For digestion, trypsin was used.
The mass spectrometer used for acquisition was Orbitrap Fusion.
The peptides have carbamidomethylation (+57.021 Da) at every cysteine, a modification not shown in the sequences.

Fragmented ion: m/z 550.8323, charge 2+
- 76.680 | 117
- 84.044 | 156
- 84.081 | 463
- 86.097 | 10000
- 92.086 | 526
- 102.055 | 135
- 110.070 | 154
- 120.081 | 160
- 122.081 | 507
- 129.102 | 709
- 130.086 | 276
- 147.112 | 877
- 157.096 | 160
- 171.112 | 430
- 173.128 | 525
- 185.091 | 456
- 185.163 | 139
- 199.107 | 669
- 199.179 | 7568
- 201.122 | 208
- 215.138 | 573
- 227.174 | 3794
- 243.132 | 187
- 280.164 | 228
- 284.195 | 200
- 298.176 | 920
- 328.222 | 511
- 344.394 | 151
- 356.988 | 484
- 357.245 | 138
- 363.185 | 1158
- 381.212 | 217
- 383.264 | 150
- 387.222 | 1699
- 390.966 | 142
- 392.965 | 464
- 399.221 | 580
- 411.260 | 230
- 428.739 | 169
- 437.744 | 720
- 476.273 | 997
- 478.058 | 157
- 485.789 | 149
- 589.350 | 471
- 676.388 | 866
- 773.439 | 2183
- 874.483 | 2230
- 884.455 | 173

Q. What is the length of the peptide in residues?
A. A total of 10 residues.

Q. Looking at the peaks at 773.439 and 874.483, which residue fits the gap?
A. The separation is 101.044, consistent with threonine (T) at residue mass 101.048.

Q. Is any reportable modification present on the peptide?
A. None to report.

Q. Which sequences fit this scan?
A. LITPSIISEK 0.99

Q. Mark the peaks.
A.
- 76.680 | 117 none
- 84.044 | 156 Imm-E-H2O
- 84.081 | 463 Imm-K-NH3
- 86.097 | 10000 Imm-L/I
- 92.086 | 526 none
- 102.055 | 135 Imm-E
- 110.070 | 154 none
- 120.081 | 160 none
- 122.081 | 507 none
- 129.102 | 709 y1-H2O
- 130.086 | 276 y1-NH3
- 147.112 | 877 y1
- 157.096 | 160 int(PS-CO)
- 171.112 | 430 int(TP-CO)
- 173.128 | 525 int(SI-CO)
- 185.091 | 456 int(PS)
- 185.163 | 139 none
- 199.107 | 669 int(TP)
- 199.179 | 7568 a2
- 201.122 | 208 int(SI)
- 215.138 | 573 int(IT)
- 227.174 | 3794 b2
- 243.132 | 187 none
- 280.164 | 228 int(PSI-H2O)
- 284.195 | 200 none
- 298.176 | 920 int(PSI)
- 328.222 | 511 b3
- 344.394 | 151 none
- 356.988 | 484 none
- 357.245 | 138 none
- 363.185 | 1158 y3
- 381.212 | 217 none
- 383.264 | 150 none
- 387.222 | 1699 y7^2
- 390.966 | 142 none
- 392.965 | 464 none
- 399.221 | 580 int(ITPS)
- 411.260 | 230 int(PSII)
- 428.739 | 169 y8-H2O^2
- 437.744 | 720 y8^2
- 476.273 | 997 y4
- 478.058 | 157 none
- 485.789 | 149 none
- 589.350 | 471 y5
- 676.388 | 866 y6
- 773.439 | 2183 y7
- 874.483 | 2230 y8
- 884.455 | 173 none

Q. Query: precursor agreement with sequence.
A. Calc. m/z 550.8317, error +1.1 ppm.